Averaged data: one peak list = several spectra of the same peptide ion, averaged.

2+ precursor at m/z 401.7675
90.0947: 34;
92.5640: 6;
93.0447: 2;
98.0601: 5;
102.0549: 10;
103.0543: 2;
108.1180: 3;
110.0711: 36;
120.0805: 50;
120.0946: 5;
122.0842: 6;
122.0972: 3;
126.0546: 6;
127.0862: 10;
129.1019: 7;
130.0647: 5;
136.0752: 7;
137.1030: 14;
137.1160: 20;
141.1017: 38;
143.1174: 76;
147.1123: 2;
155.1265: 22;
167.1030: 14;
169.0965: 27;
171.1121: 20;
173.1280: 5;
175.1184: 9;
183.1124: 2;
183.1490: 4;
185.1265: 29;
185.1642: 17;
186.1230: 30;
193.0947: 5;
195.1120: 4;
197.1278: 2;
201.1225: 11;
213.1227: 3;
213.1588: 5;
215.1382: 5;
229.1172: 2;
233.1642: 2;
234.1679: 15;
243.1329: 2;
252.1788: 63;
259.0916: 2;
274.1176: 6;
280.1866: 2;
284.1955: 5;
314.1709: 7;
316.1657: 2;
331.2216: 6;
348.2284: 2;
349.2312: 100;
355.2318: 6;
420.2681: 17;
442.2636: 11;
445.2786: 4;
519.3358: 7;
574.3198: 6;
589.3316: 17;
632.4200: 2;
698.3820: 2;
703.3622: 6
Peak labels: y1-18 at 137.1160; a2 at 143.1174; y1 at 155.1265; b2 at 171.1121; y2-18 at 234.1679; y2 at 252.1788; b3 at 284.1955; y3-18 at 331.2216; y3 at 349.2312; y4 at 420.2681; y5 at 519.3358; y6 at 632.4200
What it could be: {"GLIVAPPK(+8.01)": "very strong"}
Mods: a heavy SILAC label on K8
Formula: C32[13C]6H67N7[15N]2O9
Share of listed intensity explained: 41%
Protein: Transcription termination factor Rho (rho, P0AG30)

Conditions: Sample source (organism): Escherichia coli. Tandem mass spectra were obtained by HCD.